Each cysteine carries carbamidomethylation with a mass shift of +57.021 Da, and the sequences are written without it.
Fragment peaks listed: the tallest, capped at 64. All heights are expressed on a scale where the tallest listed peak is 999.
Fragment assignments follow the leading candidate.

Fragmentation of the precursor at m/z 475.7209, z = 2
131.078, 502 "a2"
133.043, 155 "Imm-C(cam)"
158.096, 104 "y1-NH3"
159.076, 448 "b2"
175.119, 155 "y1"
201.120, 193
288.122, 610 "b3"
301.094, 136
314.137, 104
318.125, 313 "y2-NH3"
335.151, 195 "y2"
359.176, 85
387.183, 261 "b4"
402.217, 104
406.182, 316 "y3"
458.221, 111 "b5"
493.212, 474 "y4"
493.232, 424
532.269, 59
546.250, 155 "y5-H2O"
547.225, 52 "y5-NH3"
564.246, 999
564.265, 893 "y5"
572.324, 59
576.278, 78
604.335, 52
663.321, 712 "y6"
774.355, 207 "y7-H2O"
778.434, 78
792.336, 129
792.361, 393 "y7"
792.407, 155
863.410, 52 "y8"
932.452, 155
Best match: SAEVASACR
Confidence: 99%
Also possible: nothing close
Modifications: only the fixed ones; Bonds covered: 8 of 8; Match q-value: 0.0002; Neutral mass: 949.427 Da; Stretches of unproven order: none

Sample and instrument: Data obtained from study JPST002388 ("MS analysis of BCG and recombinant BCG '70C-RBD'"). Sample conditions: organism: Mycobacterium bovis BCG; medium: Sauton medium; extract: SDS-PAGE gel band, in-gel trypsin digest. The proteins underwent trypsin digestion. Acquired on TripleTOF 5600.